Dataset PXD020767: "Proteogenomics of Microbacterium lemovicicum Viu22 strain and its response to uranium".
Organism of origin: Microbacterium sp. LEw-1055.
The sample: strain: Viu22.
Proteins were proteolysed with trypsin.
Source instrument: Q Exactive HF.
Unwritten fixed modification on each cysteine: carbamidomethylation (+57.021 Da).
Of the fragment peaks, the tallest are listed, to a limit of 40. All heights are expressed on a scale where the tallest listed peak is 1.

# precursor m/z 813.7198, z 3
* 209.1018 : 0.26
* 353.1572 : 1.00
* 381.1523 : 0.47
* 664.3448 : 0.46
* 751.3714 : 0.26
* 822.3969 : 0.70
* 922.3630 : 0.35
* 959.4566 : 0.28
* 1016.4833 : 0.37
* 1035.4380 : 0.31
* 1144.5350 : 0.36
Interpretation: GADHPSGGDQIFIQGHASPGTYAR, probability 0.90
Molecular formula: C105H155N33O35
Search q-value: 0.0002
Residues the ladder does not order: G1-H4, P5-Q10, F12-I13, P19-R24
Annotation: HA internal = 209.1018; a_4+ = 353.1572; b_4+ = 381.1523; y_6+ = 664.3448; y_7+ = 751.3714; y_8+ = 822.3969; b_10+ = 922.3630; y_9+ = 959.4566; y_10+ = 1016.4833; b_11+ = 1035.4380; y_11+ = 1144.5350